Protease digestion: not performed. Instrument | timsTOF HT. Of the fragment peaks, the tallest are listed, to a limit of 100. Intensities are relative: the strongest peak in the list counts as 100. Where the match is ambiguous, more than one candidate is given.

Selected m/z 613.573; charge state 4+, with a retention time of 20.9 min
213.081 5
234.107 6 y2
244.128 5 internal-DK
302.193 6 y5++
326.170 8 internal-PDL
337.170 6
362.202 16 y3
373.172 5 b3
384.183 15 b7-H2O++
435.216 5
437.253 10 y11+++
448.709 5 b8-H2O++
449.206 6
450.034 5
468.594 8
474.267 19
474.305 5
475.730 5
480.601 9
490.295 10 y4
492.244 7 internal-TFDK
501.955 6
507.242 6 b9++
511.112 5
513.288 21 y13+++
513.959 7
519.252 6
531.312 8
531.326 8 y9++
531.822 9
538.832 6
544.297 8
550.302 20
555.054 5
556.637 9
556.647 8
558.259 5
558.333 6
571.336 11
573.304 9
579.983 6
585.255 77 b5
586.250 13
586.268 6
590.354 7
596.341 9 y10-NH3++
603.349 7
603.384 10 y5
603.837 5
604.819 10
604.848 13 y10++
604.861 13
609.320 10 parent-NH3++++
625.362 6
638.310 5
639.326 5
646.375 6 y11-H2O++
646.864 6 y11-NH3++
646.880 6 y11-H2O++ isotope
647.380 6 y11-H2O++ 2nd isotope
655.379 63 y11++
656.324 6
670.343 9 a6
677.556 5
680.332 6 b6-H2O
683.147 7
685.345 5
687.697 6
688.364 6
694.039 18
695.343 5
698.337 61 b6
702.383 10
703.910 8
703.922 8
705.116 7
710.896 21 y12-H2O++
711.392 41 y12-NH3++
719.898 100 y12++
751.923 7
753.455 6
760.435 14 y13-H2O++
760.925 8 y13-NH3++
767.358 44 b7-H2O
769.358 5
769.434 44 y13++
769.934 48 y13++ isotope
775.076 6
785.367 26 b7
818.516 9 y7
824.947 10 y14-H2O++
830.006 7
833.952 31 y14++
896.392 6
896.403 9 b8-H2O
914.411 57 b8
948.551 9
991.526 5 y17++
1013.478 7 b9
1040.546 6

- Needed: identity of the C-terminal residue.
  Asparagine, i.e. N.

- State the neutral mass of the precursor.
  M = (m/z − 1.00728) × 4 = 2450.263 Da.

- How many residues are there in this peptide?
  It contains 21 residues.

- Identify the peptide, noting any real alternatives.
  (ac)-SDKPDLSEVETFDKSKLKKTN (confident, 99%)

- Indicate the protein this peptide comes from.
  Thymosin beta 15b like (Tmsb15l, Q8C0W0), residues 2 to 22; it is shared, with other genes numbering 1.

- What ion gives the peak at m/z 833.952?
  m/z: 833.952 | Ion: y14++ | Description: the last 14 residues (EVETFDKSKLKKTN), charge 2+

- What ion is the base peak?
  The ion at m/z 719.898 is y12++, corresponding to the last 12 residues (ETFDKSKLKKTN), charge 2+.